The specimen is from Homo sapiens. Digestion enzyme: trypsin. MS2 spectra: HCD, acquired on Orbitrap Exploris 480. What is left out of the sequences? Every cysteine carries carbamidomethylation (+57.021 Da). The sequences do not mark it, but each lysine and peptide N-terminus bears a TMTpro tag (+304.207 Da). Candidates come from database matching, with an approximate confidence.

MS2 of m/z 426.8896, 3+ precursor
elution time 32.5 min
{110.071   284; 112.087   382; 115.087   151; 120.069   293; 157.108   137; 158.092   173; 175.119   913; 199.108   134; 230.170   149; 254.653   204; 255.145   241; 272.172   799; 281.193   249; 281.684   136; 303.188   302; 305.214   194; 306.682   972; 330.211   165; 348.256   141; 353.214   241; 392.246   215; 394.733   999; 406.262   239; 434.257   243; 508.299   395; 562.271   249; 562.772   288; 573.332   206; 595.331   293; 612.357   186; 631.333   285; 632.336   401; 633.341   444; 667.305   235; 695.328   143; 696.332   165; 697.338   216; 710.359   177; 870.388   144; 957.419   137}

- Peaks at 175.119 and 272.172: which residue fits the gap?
  Here the gap is 97.053, a match for proline (P) with its residue mass of 97.053.

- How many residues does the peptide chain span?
  8 amino acid residues.

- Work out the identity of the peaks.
  175.119 -> y1 +R; 272.172 -> y2 +P; 612.357 -> y5 +SPR; 306.682 -> y5^2; 392.246 -> b1 +S; 667.305 -> b3 +CD; 157.108 -> y1-H2O; 158.092 -> y1-NH3; 255.145 -> y2-NH3; 508.299 -> y4-NH3; 254.653 -> y4-NH3^2; 595.331 -> y5-NH3; 710.359 -> y6-NH3; 870.388 -> y7-NH3; 112.087 -> imm(R-NH3); 305.214 -> whole tag

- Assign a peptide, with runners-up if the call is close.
  SCDSPRPR
Conf.: 99%
Other possibilities: none close

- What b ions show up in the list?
  b1 and b3.

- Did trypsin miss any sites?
  Missed sites: 0.

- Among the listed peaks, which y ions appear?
  y1, y2 and y5.

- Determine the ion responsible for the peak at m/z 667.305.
  Ion: b3. m/z: 667.305. Corresponds to the first 3 residues (SCD), charge 1+.